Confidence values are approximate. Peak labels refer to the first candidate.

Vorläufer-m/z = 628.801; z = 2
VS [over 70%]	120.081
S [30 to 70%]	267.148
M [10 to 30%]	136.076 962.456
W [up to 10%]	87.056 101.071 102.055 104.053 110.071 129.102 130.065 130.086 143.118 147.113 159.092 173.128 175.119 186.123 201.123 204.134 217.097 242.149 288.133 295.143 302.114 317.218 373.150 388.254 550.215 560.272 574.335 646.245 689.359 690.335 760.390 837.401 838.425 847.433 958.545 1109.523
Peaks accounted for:
y1 +K: 147.113
y2 +G: 204.134
y3 +L: 317.218
y4 +A: 388.254
y5 +W: 574.335
y6 +D: 689.359
y7 +A: 760.390
y8 +S: 847.433
y9 +D: 962.456
y10 +F: 1109.523
b2 +FF: 295.143
y1-H2O: 129.102
y1-NH3: 130.086
y2-H2O: 186.123
a2: 267.148
internal ALG: 242.149
internal DW: 302.114
internal ADW: 373.150
imm(F): 120.081
imm(W): 159.092
Suggested sequence: FFDSADWALGK
Chance of being right: 0.99
Next best: none close
Molecular formula: C60H81N13O17
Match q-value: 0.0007
Neutral mass: 1255.587 Da
Order taken from the database: none

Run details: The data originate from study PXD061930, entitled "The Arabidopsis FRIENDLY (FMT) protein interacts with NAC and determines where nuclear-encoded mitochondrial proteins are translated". The material is from Arabidopsis thaliana. Sample conditions: material: seedlings; time: 8 days growth, 6 h biotin labelling; medium: liquid medium; extract: streptavidin-purified biotinylated proteins, on-bead trypsin digest. enzyme=trypsin. The instrument was Q Exactive Plus.